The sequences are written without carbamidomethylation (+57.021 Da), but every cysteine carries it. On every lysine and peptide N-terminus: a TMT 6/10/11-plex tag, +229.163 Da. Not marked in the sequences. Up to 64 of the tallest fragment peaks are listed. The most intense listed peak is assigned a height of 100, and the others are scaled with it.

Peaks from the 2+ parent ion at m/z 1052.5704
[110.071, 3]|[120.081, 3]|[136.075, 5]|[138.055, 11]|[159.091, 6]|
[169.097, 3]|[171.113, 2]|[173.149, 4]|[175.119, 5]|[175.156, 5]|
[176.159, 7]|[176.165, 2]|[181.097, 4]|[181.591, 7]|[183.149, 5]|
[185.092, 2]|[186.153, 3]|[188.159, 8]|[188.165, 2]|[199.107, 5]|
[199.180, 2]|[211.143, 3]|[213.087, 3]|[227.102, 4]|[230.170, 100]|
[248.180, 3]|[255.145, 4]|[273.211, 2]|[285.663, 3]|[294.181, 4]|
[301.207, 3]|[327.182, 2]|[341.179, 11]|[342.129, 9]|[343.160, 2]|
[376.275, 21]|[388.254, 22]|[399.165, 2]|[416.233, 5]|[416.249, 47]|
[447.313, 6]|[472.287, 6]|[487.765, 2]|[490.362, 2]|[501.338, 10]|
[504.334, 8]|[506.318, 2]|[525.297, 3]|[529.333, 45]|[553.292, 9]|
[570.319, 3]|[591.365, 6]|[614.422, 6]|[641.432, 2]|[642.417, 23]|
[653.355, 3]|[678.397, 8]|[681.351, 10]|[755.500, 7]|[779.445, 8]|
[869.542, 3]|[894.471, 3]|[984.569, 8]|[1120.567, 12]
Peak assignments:
| m/z | ion |
|---|---|
| 230.170 | whole tag |
| 416.249 | b1 |
| 529.333 | b2 |
| 642.417 | b3 |
| 388.254 | a1 |
| 376.275 | y1 |
| 1120.567 | y9 |
| 501.338 | a2 |
| 342.129 | int DPE |
| 504.334 | y3 |
| 678.397 | y5 |
| 984.569 | b6 |
| 779.445 | y6 |
| 755.500 | b4 |
| 159.091 | imm(W) |
| 591.365 | y4 |
| 447.313 | y2 |
| 614.422 | a3 |
| 199.107 | int PE-28 |
| 227.102 | int PE |
| 869.542 | b5 |
| 894.471 | y7 |
| 213.087 | int DP |
| 185.092 | int DP-28 |
| 343.160 | int LND |
Plausible peptides:
1. WLLLNDPEDTSSGAK (very high)
Formula: C88[13C]8H152N20[15N]2O30
Calculated mass: 2103.1254 Da
Error: +0.4 ppm
Explained intensity: 69%
Bond coverage: 13 of 14

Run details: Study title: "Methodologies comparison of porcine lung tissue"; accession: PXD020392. Material from Sus scrofa domesticus was analysed. Protease for the digest: trypsin. Mass spectrometer Orbitrap Fusion Lumos, fragmentation HCD.